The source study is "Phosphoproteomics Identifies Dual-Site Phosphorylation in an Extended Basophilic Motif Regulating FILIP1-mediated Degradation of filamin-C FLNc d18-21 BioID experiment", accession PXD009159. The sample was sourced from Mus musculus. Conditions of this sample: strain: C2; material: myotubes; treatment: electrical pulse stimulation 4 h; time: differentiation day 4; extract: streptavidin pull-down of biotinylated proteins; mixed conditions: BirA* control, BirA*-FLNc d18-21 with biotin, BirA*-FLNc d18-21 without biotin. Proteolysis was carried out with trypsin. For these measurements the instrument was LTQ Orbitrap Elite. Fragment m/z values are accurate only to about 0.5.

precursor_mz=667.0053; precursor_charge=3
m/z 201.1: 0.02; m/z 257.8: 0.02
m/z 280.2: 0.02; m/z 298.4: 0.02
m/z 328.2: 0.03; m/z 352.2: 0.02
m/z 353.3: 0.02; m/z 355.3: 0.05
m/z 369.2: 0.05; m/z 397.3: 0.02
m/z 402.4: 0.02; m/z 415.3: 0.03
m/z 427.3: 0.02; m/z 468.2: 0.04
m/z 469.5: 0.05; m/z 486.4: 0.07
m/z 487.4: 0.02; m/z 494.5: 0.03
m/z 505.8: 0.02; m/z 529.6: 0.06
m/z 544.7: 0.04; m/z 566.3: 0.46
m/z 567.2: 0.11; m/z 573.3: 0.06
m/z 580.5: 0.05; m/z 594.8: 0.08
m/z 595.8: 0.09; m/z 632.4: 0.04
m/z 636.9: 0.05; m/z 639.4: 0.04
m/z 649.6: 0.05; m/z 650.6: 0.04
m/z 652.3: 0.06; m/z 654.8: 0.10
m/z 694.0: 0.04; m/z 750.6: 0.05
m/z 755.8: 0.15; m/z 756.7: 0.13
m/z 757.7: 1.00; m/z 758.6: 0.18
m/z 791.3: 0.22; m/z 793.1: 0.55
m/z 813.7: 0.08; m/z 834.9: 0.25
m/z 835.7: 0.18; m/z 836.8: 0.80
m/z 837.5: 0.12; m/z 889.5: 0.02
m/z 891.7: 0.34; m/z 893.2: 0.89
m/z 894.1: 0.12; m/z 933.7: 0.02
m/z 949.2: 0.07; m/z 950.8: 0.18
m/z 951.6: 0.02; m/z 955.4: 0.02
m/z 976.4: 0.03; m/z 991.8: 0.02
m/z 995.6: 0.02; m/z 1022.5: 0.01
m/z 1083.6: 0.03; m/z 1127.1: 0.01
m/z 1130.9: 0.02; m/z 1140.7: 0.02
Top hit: VDISAPDVDVQGPDWHLK(+8)
How sure: high
Modifications: a heavy SILAC label on K18
Precursor mass error: +0.1 ppm
Share of listed intensity explained: 51%
Cleavages seen: 5 of 17
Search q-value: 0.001
Species: Mus musculus
Precursor neutral mass: 1997.994 Da
Stretches of unproven order: P6-K18
Fragment annotation: b3 at 328.2; b4-H2O at 397.3; b4 at 415.3; b5-H2O at 468.2; b5 at 486.4; b5+i at 487.4; y4-H2O at 573.3; y16^3 at 595.8; y13^2 at 757.7; y14^2 at 793.1; y15^2 at 836.8; y16^2 at 893.2; y17^2 at 950.8